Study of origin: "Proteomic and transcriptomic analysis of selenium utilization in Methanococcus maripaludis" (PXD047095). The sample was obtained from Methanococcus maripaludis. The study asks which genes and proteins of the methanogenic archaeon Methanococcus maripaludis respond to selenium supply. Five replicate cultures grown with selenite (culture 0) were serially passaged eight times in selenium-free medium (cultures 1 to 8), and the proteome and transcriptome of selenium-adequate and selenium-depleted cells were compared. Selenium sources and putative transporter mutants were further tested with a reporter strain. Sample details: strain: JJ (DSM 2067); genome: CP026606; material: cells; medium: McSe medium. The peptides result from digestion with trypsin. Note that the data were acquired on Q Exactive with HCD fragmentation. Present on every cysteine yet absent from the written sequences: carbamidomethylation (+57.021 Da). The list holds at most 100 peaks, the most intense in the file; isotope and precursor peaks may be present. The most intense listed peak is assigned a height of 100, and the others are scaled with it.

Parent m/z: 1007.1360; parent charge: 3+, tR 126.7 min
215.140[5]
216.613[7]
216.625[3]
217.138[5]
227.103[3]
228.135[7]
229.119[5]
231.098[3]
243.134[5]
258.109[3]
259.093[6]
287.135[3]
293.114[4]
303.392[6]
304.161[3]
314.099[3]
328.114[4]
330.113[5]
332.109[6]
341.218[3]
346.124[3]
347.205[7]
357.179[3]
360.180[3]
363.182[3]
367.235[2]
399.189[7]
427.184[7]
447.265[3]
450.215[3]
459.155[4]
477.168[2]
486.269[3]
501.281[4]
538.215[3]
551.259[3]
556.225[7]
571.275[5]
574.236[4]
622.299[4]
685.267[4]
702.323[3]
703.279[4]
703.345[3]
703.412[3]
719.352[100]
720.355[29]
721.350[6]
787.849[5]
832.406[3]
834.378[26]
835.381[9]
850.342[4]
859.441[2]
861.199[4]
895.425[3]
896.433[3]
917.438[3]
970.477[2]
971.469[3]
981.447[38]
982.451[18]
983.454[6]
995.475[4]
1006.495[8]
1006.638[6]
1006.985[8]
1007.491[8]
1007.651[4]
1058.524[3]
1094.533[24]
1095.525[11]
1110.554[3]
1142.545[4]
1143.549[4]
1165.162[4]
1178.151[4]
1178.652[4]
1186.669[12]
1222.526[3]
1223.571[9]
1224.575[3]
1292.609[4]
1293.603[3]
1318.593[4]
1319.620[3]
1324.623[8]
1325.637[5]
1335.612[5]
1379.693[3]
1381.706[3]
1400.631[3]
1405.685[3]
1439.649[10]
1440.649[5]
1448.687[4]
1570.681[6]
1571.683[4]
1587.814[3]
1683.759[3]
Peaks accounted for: -
Match: no confident match